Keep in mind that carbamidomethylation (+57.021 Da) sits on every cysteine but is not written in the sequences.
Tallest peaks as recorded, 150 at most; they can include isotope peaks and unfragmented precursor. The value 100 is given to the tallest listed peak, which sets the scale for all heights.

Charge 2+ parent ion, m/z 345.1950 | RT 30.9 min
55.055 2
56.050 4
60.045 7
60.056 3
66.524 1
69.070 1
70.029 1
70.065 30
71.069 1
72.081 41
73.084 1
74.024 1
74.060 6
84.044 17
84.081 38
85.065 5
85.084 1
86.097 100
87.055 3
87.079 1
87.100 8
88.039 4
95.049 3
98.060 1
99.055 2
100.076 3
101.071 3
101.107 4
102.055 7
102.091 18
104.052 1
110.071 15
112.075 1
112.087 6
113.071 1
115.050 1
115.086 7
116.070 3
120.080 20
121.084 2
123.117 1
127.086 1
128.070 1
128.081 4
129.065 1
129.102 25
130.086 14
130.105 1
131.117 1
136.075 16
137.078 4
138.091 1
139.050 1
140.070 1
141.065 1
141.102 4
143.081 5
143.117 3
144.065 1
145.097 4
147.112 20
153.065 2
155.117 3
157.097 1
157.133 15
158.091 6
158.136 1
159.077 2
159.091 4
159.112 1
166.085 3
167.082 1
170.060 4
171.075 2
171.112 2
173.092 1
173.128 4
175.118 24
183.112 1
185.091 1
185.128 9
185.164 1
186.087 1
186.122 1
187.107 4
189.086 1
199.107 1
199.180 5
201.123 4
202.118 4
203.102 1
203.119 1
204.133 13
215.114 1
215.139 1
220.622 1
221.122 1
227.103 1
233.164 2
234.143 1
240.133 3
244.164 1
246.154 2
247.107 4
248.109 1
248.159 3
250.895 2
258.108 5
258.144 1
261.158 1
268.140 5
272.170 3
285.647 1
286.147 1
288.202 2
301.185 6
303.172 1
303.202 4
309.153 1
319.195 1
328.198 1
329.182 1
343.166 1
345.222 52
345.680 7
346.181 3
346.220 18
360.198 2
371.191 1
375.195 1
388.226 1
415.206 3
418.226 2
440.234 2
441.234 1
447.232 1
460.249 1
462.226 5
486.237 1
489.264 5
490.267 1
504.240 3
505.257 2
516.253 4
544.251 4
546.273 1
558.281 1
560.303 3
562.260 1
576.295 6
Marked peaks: 147.11: y1, 204.13: y2, 303.20: y3, 418.23: y4, 489.26: y5, 201.12: b2, 129.10: y1-H2O, 130.09: y1-NH3, 186.12: y2-H2O, 187.11: y2-NH3, 183.11: b2-H2O, 173.13: a2, 244.16: a3, 72.08: imm. V, 74.06: imm. T, 84.08: imm. K-NH3, 88.04: imm. D, 101.11: imm. K, 73.08: imm. V isotope, 85.08: imm. K-NH3 isotope, 130.11: y1-H2O isotope, 490.27: y5 isotope
Call: VTADVGK
Reliability: high
Next best: none close
PTMs: none
Formula: C29H52N8O11
Monoisotopic mass: 688.3756 Da
Intensity explained: 25%
Bonds covered: 5 of 6
Protein match: Dihydropteridine reductase (Qdpr, Q8BVI4)
Protein positions: 64-70
Observed mass: 688.375 Da
Residues whose order the peaks leave open: V1-T2

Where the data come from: The biological source of the sample is Mus musculus. Proteins were subjected to digestion with trypsin. For these measurements the instrument was Q Exactive and fragmentation was done by HCD.